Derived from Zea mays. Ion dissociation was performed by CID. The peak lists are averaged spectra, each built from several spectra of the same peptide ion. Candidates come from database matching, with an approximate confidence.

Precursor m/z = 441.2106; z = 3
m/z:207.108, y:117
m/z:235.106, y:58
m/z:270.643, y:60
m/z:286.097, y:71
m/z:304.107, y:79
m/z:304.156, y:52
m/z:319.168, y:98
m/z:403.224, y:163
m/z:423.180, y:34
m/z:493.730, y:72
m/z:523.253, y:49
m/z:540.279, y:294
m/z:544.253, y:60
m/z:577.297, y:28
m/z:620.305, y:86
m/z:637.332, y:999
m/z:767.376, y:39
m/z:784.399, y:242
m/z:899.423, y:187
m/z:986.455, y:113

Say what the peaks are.
304.156 [y2], 403.224 [y3], 540.279 [y4], 270.643 [y4 2+], 637.332 [y5], 319.168 [y5 2+], 784.399 [y6], 899.423 [y7], 986.455 [y8], 493.730 [y8 2+], 544.253 [y9 2+], 235.106 [b2], 423.180 [b4], 523.253 [y4-NH3], 620.305 [y5-NH3], 767.376 [y6-NH3], 207.108 [a2], 286.097 [internal TSD-H2O], 304.107 [internal TSD]

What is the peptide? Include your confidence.
SFTSDFPHVER
Estimated confidence: almost certain, 99%
Lower-ranked matches: n/a

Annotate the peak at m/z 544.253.
m/z 544.253 is assigned as y9 2+, that is, the last 9 residues (TSDFPHVER), charge 2+.

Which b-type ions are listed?
b2 and b4.

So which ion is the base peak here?
What appears at m/z 637.332 is y5, namely the last 5 residues (PHVER), charge 1+.